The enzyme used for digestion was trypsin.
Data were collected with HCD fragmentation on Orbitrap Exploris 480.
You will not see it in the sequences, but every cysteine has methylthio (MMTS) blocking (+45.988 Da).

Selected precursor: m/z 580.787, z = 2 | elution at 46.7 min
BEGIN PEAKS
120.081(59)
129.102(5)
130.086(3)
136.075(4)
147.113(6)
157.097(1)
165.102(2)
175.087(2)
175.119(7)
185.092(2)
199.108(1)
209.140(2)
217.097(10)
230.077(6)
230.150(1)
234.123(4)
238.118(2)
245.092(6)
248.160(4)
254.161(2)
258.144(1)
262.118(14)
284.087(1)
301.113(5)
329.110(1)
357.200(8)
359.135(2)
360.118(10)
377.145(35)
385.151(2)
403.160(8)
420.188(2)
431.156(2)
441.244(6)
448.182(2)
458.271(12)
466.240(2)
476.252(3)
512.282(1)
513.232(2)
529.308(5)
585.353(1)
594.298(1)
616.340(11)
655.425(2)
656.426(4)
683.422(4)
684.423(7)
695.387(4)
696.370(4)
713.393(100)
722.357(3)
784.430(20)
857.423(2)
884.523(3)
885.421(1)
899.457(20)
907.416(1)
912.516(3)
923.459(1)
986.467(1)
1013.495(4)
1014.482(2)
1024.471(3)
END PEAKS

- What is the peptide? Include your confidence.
  FNDAPSAPSVR
Estimated confidence: very high

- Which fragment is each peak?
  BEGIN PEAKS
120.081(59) imm(F)
129.102(5) unknown
130.086(3) unknown
136.075(4) unknown
147.113(6) unknown
157.097(1) internal PS-CO
165.102(2) unknown
175.087(2) unknown
175.119(7) y1
185.092(2) internal PS
199.108(1) unknown
209.140(2) unknown
217.097(10) unknown
230.077(6) internal ND
230.150(1) unknown
234.123(4) a2
238.118(2) unknown
245.092(6) b2-NH3
248.160(4) unknown
254.161(2) unknown
258.144(1) unknown
262.118(14) b2
284.087(1) unknown
301.113(5) internal NDA
329.110(1) unknown
357.200(8) y7^2
359.135(2) b3-H2O
360.118(10) b3-NH3
377.145(35) b3
385.151(2) unknown
403.160(8) unknown
420.188(2) a4
431.156(2) b4-NH3
441.244(6) y4-NH3
448.182(2) b4
458.271(12) y4
466.240(2) unknown
476.252(3) unknown
512.282(1) y5-NH3
513.232(2) unknown
529.308(5) y5
585.353(1) unknown
594.298(1) unknown
616.340(11) y6
655.425(2) unknown
656.426(4) unknown
683.422(4) unknown
684.423(7) unknown
695.387(4) y7-H2O
696.370(4) y7-NH3
713.393(100) y7
722.357(3) unknown
784.430(20) y8
857.423(2) unknown
884.523(3) unknown
885.421(1) unknown
899.457(20) y9
907.416(1) unknown
912.516(3) unknown
923.459(1) unknown
986.467(1) unknown
1013.495(4) y10
1014.482(2) unknown
1024.471(3) unknown
END PEAKS